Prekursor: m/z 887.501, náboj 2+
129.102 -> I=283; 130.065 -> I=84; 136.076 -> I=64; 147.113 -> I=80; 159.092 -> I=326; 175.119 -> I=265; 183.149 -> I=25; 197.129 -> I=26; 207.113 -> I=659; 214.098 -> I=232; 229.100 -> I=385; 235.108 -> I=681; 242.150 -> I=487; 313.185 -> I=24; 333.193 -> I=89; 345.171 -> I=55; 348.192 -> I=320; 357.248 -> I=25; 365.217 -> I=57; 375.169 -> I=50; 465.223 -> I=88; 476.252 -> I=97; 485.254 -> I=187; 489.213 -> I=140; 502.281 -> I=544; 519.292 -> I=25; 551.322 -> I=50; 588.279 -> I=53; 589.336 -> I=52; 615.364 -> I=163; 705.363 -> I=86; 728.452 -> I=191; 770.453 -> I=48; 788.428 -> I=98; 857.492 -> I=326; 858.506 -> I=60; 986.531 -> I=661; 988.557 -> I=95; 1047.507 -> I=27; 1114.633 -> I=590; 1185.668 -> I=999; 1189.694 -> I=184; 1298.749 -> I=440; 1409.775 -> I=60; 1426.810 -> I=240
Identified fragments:
1185.668 → y10
235.108 → b2
986.531 → y8
207.113 → a2
1114.633 → y9
502.281 → y4
242.150 → int(IQ)
1298.749 → y11
229.100 → int(PM)
857.492 → y7
348.192 → b3
175.119 → y1
1426.810 → y12
728.452 → y6
485.254 → y4-NH3
615.364 → y5
476.252 → b4
1409.775 → y12-NH3
589.336 → b5
770.453 → y13 2+
313.185 → int(QLA)
Candidate: SFIQLAKEELLPMVR
Conf.: confident, 99%
Modifications: none
Chemical formula: C81H136N20O22S
Theoretical neutral mass: 1772.9859 Da
Matched intensity: 76%
Backbone bonds with an ion: 11 of 14
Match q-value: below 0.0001
Measured neutral mass: 1772.987 Da

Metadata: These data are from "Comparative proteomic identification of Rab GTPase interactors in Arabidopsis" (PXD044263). Taxon: Arabidopsis thaliana. Sample conditions: strain: Col-0; material: roots; treatment: naphthyl acetic acid; dose: 5 µM; time: 3 days after treatment (17 days growth); medium: 0.3x Murashige and Skoog, 1% sucrose, liquid; extract: anti-GFP co-immunoprecipitation of crosslinked microsomes. Digestion: trypsin. MS/MS acquired on Q Exactive.